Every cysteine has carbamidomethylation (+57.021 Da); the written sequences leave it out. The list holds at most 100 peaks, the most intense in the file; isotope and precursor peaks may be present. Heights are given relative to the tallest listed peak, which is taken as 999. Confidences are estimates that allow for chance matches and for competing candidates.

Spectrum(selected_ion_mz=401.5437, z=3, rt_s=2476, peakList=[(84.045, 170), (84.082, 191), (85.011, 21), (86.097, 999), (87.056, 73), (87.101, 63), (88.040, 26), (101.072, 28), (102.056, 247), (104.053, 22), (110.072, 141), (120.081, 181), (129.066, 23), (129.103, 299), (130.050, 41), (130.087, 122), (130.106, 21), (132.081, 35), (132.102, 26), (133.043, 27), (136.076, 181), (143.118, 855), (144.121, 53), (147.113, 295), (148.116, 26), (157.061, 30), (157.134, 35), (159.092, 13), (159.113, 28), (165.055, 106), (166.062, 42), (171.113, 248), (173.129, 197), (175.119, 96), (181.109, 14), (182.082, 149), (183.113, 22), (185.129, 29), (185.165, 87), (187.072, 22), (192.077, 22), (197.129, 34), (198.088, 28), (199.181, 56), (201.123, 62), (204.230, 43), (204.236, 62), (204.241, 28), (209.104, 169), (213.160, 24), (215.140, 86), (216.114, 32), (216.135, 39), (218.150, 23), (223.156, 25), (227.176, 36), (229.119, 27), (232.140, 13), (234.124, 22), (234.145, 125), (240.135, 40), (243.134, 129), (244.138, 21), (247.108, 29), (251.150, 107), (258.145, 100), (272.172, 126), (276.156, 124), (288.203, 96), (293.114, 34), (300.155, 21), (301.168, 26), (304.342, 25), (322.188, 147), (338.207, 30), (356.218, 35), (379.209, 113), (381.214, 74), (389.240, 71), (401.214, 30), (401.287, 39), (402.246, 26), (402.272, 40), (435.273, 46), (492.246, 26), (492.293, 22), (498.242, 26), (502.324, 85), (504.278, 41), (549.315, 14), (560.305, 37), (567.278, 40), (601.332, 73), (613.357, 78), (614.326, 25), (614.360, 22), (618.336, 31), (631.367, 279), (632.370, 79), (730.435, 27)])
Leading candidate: AHILNSGEFSK
Chance of being right: 0.99
Modified residues: none
Elemental formula: C53H83N15O17
Monoisotopic mass: 1201.6091 Da
Backbone bonds with an ion: 8 of 10
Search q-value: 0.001
Order not shown by the fragments: A1-H2, G7-E8
Labelled peaks: Imm-L/I at 86.10 | y1-H2O at 129.10 | y1 at 147.11 | Imm-E at 102.06 | Imm-K-NH3 at 84.08 | Imm-F at 120.08 | Imm-E-H2O at 84.05 | b2 at 209.10 | b3 at 322.19 | Imm-H at 110.07 | y2 at 234.15 | y1-NH3 at 130.09 | y3 at 381.21 | Imm-N at 87.06 | Imm-L/I isotope at 87.10 | b4 at 435.27 | y5 at 567.28 | y2-H2O at 216.14 | b6-H2O at 618.34 | y4-H2O at 492.25 | y1 isotope at 148.12 | y1-H2O isotope at 130.11 | b5 at 549.32 | a2 at 181.11

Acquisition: Protein cleavage by trypsin. Analysis was carried out on Q Exactive.